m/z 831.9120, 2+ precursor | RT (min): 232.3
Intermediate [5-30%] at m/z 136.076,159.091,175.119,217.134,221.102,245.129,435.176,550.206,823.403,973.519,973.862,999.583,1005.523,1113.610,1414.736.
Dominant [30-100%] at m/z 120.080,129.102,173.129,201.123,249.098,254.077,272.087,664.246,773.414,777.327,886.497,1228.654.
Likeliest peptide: (pyro)-QHWDNLLGELDLAR [confident, 99%]
Mods: cyclisation to pyroglutamate on the N-terminus
Chemical formula: C74H111N21O23
Monoisotopic mass: 1661.8162 Da
Precursor error: -4.0 ppm
Intensity explained: 54%
Bond coverage: 7 of 13
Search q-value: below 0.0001
Source protein: Uncharacterized protein (PP_1717, Q88M57)
Location: 9-22
Species: Pseudomonas putida
Observed mass: 1661.809 Da
Order taken from the database: Q1-H2, G8-A13
Peak identities: b2 = 249.098 | y7 = 773.414 | y8 = 886.497 | b6 = 777.327 | b5 = 664.246 | y11 = 1228.654 | y1 = 175.119 | parent-NH3++ = 823.403 | b4 = 550.206 | y12 = 1414.736 | y9 = 999.583 | a2 = 221.102 | b3 = 435.176 | immonium W = 159.091

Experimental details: Source species: Pseudomonas putida KT2440. Recorded for this sample: strain: PaW85 (KT2440 isogenic); material: whole cells; genotype: rluA deletion; medium: M9 glucose + casamino acids; time: mid-log phase. For digestion, trypsin was used. Measurements were performed with LTQ Orbitrap XL as the instrument.